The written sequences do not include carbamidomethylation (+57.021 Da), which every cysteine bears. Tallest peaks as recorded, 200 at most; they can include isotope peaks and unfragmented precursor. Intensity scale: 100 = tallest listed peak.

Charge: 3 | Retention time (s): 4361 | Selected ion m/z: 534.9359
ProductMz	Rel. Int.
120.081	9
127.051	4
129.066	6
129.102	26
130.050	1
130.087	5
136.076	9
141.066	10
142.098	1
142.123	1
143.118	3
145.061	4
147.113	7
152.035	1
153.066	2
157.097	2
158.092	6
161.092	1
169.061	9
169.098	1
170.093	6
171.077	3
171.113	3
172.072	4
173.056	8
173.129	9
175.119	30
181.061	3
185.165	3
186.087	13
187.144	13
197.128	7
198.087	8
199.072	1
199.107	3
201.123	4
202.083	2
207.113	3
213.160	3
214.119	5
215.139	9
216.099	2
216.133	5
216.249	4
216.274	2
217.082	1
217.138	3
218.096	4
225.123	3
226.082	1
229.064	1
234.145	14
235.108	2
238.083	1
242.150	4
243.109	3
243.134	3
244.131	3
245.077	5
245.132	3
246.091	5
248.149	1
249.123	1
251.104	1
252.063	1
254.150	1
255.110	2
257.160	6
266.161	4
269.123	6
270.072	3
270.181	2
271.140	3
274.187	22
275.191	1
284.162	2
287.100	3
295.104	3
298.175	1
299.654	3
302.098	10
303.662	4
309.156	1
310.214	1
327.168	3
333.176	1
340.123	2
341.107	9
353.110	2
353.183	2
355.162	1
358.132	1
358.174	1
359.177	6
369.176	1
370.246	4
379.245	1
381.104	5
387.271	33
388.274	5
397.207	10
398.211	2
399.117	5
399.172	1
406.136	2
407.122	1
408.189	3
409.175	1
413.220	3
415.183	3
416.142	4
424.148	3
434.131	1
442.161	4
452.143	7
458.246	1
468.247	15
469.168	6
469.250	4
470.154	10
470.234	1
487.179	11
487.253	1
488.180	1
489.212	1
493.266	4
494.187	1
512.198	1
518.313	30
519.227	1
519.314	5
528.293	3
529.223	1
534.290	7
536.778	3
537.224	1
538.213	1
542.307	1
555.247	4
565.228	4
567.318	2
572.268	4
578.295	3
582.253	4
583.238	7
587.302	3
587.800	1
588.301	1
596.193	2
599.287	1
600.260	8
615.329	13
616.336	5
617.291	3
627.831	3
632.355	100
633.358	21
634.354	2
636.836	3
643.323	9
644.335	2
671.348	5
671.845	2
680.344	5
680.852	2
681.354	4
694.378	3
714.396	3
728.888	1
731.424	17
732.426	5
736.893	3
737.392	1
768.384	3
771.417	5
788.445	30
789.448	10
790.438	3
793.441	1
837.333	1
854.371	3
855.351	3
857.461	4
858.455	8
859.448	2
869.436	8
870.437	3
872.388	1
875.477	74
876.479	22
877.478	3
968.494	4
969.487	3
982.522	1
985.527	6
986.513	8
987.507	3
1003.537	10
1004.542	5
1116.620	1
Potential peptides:
1. ANGDELQSGVNMLVR	0.99
PTMs: none; Formula: C65H111N21O24S; Calculated monoisotopic mass: 1601.7832 Da; Error: +1.7 ppm; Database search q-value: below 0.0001; Source protein: DNA-directed RNA polymerase subunit beta (rpoB, Q8DS46); Residues the ladder does not order: A1-N2
Assigned peaks: 632.355 y5, 875.477 y8, 387.271 y3, 175.119 y1, 518.313 y4, 788.445 y7, 129.102 int GV-CO, 274.187 y2, 876.479 y8 isotope, 633.358 y5 isotope, 731.424 y6, 615.329 y5-NH3, 186.087 b2, 487.179 b5, 789.448 y7 isotope, 302.098 int GDE, 470.154 b5-NH3, 1003.537 y9, 169.061 b2-NH3, 341.107 b4-NH3, 215.139 int EL-CO, 198.087 int QS-H2O, 858.455 y8-NH3, 173.056 int GD, 600.260 b6, 986.513 y9-NH3, 583.238 b6-NH3, 257.160 y2-NH3, 985.527 y9-H2O, 469.168 b5-H2O, 359.177 int NML, 158.092 a2, 388.274 y3 isotope, 519.314 y4 isotope, 246.091 int NM, 245.077 int DE, 771.417 y7-NH3, 1004.542 y9 isotope, 616.336 y5-NH3 isotope, 732.426 y6 isotope, 214.119 int VN, 145.061 int SG, 172.072 int NG, 370.246 y3-NH3, 857.461 y8-H2O, 242.150 int LQ, 582.253 b6-H2O, 572.268 a6, 493.266 y9-H2O^2+, 218.096 int NM-CO, 416.142 int NGDE, 127.051 int SG-H2O, 287.100 int NGD, 877.478 y8 2nd isotope, 271.140 int GVN, 225.123 int EL-H2O, 185.165 int LV-CO, 415.183 int GDEL, 855.351 b9-NH3, 854.371 b9-H2O, 714.396 y6-NH3, 243.109 b3, 245.132 int ML, 217.138 int ML-CO, 243.134 int EL, 213.160 int LV, 244.131 int SGV, 157.097 int GV, 216.099 int QS, 340.123 b4-H2O, 358.132 b4, 226.082 b3-NH3, 275.191 y2 isotope, 488.180 b5 isotope, 358.174 int SGVN, 217.082 int DE-CO, 458.246 int VNML, 1116.620 y10
Probable co-eluting peptide: HKLYKDSEATVSLLTITSNVAYSK/5 at m/z 534.49, with 147.113 y1, 234.145 y2, 266.161 b2, 379.245 b3, 397.207 y3, 468.247 y4, 542.307 b4, 567.318 y5, 681.354 y6, 768.384 y7, 869.436 y8, 982.522 y9

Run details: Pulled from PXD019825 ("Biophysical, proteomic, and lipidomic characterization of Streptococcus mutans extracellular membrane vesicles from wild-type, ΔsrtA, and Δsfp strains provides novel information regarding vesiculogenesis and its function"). The origin of the sample is Streptococcus mutans serotype C. Sample conditions: material: cytoplasmic membrane; medium: Terleckyj defined medium; genotype: wild type. Proteolysis: trypsin. Spectrometer: Q Exactive HF.